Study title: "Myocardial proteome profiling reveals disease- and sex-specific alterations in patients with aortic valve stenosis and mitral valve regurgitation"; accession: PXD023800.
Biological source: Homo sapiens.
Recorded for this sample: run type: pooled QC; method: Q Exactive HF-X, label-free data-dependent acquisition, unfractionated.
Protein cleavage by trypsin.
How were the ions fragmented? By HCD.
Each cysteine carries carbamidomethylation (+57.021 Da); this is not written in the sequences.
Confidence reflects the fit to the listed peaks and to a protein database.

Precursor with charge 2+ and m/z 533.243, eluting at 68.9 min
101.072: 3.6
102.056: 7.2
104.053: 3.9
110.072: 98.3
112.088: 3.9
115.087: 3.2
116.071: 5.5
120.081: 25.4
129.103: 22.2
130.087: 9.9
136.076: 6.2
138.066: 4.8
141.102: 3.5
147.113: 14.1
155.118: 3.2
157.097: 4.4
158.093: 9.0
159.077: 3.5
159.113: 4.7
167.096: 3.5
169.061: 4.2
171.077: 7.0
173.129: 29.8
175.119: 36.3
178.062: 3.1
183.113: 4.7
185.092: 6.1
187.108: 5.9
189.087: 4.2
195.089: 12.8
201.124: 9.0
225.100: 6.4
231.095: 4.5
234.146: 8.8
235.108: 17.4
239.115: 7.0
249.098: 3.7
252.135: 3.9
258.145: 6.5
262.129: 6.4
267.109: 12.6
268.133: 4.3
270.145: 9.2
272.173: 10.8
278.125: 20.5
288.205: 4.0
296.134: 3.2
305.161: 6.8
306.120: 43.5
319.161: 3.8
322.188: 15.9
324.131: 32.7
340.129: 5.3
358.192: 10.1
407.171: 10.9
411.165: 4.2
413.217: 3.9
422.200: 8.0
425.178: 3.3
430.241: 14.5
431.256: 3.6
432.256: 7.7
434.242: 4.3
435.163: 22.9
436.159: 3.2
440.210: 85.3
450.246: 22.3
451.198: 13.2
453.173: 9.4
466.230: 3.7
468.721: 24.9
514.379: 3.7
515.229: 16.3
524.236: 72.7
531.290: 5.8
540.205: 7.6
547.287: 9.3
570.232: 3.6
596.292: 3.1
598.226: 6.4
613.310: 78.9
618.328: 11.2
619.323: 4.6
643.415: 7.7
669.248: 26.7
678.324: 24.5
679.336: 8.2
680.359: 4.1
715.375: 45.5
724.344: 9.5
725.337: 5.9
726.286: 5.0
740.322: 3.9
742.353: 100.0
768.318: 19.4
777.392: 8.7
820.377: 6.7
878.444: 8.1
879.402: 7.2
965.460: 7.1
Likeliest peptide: EGHEYQFR (secure)
Modifications: none
Share of listed intensity explained: 56%
Cleavages seen: 7 of 7
Measured neutral mass: 1064.471 Da
Cleavage: one end was not made by the enzyme
Residues the ladder does not order: none
Matched peaks: 101.072 (imm Q); 102.056 (a1); 110.072 (imm H); 112.088 (imm R-NH3); 120.081 (imm F); 136.076 (imm Y); 158.093 (y1-NH3); 159.077 (a2); 169.061 (b2-H2O); 175.119 (y1); 195.089 (int(GH)); 239.115 (int(HE-CO)); 249.098 (int(HE-H2O)); 267.109 (int(HE)); 296.134 (a3); 305.161 (y2-NH3); 306.120 (b3-H2O); 322.188 (y2); 324.131 (b3); 425.178 (a4); 435.163 (b4-H2O); 440.210 (y6^2); 450.246 (y3); 453.173 (b4); 468.721 (y7^2); 524.236 (precursor-H2O^2); 598.226 (b5-H2O); 613.310 (y4); 724.344 (y5-H2O); 726.286 (b6-H2O); 742.353 (y5)